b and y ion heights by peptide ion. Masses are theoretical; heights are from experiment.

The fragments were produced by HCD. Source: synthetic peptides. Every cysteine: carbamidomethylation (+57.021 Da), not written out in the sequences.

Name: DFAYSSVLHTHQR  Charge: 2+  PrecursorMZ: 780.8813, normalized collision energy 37
(175.119,15) (y1), (263.103,100) (b2), (303.178,11) (y2), (334.140,55) (b3), (396.217,4) (y6^2), (440.236,19) (y3)
(445.751,2) (y7^2), (489.267,4) (y8^2), (497.203,4) (b4), (532.783,6) (y9^2), (541.284,29) (y4), (584.235,2) (b5)
(614.315,5) (y10^2), (649.834,4) (y11^2), (678.343,45) (y5), (770.336,2) (b7), (791.427,40) (y6), (890.495,16) (y7)
(977.528,31) (y8), (1064.560,65) (y9), (1227.623,28) (y10), (1298.660,14) (y11)

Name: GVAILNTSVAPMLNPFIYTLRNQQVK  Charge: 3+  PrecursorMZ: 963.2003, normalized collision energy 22
(147.113,1) (y1), (157.097,2) (b2), (228.134,26) (b3), (246.181,1) (y2), (341.218,41) (b4), (454.302,25) (b5)
(568.345,7) (b6), (575.322,1) (y9^2), (669.393,12) (b7), (753.925,2) (y12^2), (756.425,7) (b8), (810.946,3) (y13^2)
(855.493,8) (b9), (867.489,2) (y14^2), (926.531,15) (b10), (933.009,2) (y15^2), (981.535,100) (y16^2), (986.574,1) (y8)
(1017.054,92) (y17^2), (1066.588,35) (y18^2), (1110.104,42) (y19^2), (1160.628,27) (y20^2), (1217.649,44) (y21^2), (1274.191,23) (y22^2)
(1330.733,1) (y23^2), (1366.252,1) (y24^2), (1506.843,1) (y12)

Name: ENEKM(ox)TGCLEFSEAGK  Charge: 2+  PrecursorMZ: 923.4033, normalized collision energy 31
(147.113,21) (y1), (204.134,66) (y2), (244.093,28) (b2), (275.171,98) (y3), (491.246,55) (y5), (638.314,83) (y6)
(737.339,58) (y13^2), (749.313,17) (b6), (767.357,25) (y7), (1097.493,79) (y10), (1198.541,100) (y11), (1345.576,54) (y12)